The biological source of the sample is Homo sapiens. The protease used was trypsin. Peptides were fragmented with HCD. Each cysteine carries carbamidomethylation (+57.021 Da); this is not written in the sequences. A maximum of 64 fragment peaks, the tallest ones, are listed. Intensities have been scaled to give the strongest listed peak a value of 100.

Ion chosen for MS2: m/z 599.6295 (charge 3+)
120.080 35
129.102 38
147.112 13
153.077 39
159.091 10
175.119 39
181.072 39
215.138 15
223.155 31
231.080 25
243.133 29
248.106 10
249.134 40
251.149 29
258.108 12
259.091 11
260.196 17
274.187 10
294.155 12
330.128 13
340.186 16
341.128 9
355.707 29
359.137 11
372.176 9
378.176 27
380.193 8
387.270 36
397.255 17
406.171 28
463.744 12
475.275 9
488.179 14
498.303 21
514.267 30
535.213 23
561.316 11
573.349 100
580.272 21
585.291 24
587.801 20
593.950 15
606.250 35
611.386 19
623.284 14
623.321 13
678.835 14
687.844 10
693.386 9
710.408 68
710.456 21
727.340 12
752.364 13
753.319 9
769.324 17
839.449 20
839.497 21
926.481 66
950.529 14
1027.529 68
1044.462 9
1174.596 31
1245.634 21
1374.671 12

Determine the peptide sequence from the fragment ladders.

At charge 3+, a precursor m/z of 599.6295 gives a neutral mass of 1795.867 Da.

y series, reading in from the C-terminus, initial value water plus a proton (19.018):
y1 175.119: +156.101 = R
y2 274.187: +99.068 = V
y3 387.270: +113.083 = L/I
y4 573.349: +186.079 = W
y5 710.408: +137.059 = H
y6 839.449: +129.041 = E
y7 926.481: +87.032 = S
y8 1027.529: +101.048 = T
y9 1174.596: +147.067 = F
y10 1245.634: +71.038 = A
y11 1374.671: +129.037 = E
From the last y ion to the intact peptide (MH+): 422.20 = a gap that this step does not resolve

b series read N-terminus first; origin at a proton (1.007):
b1 181.072: +180.065 = H with the terminal +43.01
b2 294.155: +113.083 = L/I

Between the cleavages of b 294.155 and y 1374.671, by the precursor mass: 129.06 = E

Match: (carb)-HLEEAFTSEHWLVR, calculated mass 1795.864 Da. Caveat: nothing in these steps tells L from I.

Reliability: 99%
Fragment assignments:
y1: 175.119
y2: 274.187
y3: 387.270
y4: 573.349
y5: 710.408
y5++: 355.707
y6: 839.449
y7: 926.481
y7++: 463.744
y8: 1027.529
y8++: 514.267
y9: 1174.596
y9++: 587.801
y10: 1245.634
y10++: 623.321
y11: 1374.671
y11++: 687.844
y12++: 752.364
b1: 181.072
b2: 294.155
y5-NH3: 693.386
y11-H2O++: 678.835
a1: 153.077
p-NH3+++: 593.950
LE-CO internal: 215.138
LE internal: 243.133
EE internal: 259.091
EEA internal: 330.128
LEE internal: 372.176
immonium F: 120.080
immonium W: 159.091